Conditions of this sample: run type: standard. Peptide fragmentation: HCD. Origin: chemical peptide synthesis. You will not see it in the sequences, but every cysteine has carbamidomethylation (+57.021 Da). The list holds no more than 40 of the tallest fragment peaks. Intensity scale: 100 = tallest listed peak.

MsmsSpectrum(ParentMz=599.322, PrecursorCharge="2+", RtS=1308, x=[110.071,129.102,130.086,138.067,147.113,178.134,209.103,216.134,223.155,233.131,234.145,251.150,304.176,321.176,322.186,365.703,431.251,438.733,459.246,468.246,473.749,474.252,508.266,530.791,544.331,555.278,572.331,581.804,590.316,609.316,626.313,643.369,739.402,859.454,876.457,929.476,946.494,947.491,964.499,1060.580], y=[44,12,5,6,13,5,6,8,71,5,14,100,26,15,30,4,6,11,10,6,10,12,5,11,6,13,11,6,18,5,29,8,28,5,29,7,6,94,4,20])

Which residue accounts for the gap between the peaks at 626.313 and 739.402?
The spacing of 113.089 matches leucine or isoleucine (L/I), whose residue mass is 113.084.

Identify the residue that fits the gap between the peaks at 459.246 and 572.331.
Between the peaks lies a gap of 113.085, matching leucine or isoleucine (L/I), for which the residue mass is 113.084.

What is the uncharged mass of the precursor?
The neutral mass is 1196.629 Da, from (m/z − 1.00728) × 2.

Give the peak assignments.
147.113 y1 +K; 234.145 y2 +S; 321.176 y3 +S; 468.246 y4 +F; 555.278 y5 +S; 626.313 y6 +A; 739.402 y7 +I; 876.457 y8 +H; 438.733 y8^2; 947.491 y9 +A; 474.252 y9^2; 1060.580 y10 +L; 530.791 y10^2; 251.150 b2 +HL; 322.186 b3 +A; 459.246 b4 +H; 572.331 b5 +I; 643.369 b6 +A; 365.703 b7^2 +S; 964.499 b9 +FS; 129.102 y1-18; 130.086 y1-17; 216.134 y2-18; 929.476 y9-18; 304.176 b3-18; 859.454 b8-18; 946.494 b9-18; 473.749 b9-18^2; 223.155 a2; 431.251 a4; 590.316 precursor-18^2; 209.103 int. AH; 110.071 immonium H

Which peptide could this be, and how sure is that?
HLAHIASFSSK 0.99

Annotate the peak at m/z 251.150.
m/z 251.150 = b2; the first 2 residues (HL), charge 1+.

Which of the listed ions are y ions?
y1, y2, y3, y4, y5, y6, y7, y8, y9 and y10.

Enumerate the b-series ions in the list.
b2, b3, b4, b5, b6, b7 and b9.